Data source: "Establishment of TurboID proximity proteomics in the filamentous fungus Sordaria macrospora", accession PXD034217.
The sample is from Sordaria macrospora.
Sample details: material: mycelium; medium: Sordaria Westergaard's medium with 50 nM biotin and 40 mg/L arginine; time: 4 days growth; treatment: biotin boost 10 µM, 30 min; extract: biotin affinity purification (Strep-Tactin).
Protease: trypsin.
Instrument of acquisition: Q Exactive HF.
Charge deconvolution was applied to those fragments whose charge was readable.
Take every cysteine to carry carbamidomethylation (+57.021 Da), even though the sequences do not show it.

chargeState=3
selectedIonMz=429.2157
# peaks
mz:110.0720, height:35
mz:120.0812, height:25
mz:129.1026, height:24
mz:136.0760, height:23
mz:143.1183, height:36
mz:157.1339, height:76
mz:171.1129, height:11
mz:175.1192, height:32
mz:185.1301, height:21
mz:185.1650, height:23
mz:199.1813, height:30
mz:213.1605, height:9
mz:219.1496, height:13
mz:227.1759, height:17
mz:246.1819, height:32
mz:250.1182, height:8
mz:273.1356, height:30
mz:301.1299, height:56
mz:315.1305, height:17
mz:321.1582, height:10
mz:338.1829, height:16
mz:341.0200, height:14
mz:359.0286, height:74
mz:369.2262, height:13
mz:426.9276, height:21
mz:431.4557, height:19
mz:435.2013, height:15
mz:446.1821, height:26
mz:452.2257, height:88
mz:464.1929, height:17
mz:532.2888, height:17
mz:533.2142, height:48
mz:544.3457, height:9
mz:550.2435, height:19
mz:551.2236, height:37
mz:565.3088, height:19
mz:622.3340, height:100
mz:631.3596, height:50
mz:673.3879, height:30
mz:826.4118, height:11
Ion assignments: 175.12 -> y1, 338.18 -> y2, 452.23 -> y3, 565.31 -> y4, 622.33 -> y5, 301.13 -> b2, 464.19 -> b3, 551.22 -> b4, 321.16 -> y2-17, 435.20 -> y3-17, 446.18 -> b3-18, 533.21 -> b4-18, 273.14 -> a2, 143.12 -> internal IG-28, 171.11 -> internal IG, 110.07 -> imm H, 136.08 -> imm Y
Candidate sequences:
#1 HYYSIGINYR - confident, 99%
Modifications: none
Cleavages seen: 8 of 9
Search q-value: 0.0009
Protein match: MPN domain-containing protein (SMACR_01502, A0A8S8ZL55)
Residues: 200-209
Measured neutral mass: 1284.625 Da
Residues whose order the peaks leave open: H1-Y2